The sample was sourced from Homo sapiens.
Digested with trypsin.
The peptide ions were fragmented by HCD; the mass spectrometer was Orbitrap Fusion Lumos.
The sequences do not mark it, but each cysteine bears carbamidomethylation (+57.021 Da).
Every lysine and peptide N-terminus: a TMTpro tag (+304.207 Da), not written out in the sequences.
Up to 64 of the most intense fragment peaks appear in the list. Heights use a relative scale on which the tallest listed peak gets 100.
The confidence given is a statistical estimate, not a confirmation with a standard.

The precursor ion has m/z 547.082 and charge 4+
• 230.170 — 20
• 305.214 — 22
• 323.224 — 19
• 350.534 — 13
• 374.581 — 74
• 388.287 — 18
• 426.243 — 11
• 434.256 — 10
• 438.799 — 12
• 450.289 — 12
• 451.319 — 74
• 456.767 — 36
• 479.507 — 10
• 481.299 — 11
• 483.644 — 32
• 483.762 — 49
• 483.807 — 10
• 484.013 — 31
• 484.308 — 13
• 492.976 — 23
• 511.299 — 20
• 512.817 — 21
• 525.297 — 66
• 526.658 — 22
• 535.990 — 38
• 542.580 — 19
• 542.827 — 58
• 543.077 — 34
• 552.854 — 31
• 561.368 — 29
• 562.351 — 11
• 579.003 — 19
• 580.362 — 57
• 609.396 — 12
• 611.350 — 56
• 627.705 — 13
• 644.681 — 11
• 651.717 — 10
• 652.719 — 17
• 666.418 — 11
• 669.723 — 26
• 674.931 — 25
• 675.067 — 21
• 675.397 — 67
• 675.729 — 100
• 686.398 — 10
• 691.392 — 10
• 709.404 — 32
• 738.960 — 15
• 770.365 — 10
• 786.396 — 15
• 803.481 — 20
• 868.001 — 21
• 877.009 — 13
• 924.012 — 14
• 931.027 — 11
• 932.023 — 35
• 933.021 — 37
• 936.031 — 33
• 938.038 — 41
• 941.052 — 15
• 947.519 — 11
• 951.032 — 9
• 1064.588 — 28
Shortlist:
  RKLDLNQEEK (fairly high)
Mods: only the fixed ones
Elemental formula: C77[13C]21H168N20[15N]6O28
Calculated mass: 2184.3048 Da
Explained intensity: 41%
Source protein: DNA repair protein XRCC1 (XRCC1, P18887)
Taxon: Homo sapiens
Residues the ladder does not order: R1-D4, L5-N6
Fragment ions:
305.214 → tag ion
374.581 → b4+++
438.799 → b2-NH3++
450.289 → b6+++
451.319 → y1
492.976 → b7+++
535.990 → b8+++
542.580 → precursor-H2O++++
542.827 → precursor-NH3++++
543.077 → precursor-NH3++++ 13C
552.854 → b4-NH3++
561.368 → b4++
562.351 → y2-H2O
579.003 → b9+++
580.362 → y2
609.396 → b5-NH3++
666.418 → b6-NH3++
674.931 → b6++
691.392 → y3-H2O
709.404 → y3
738.960 → b7++
803.481 → b8++
868.001 → b9++
1064.588 → y6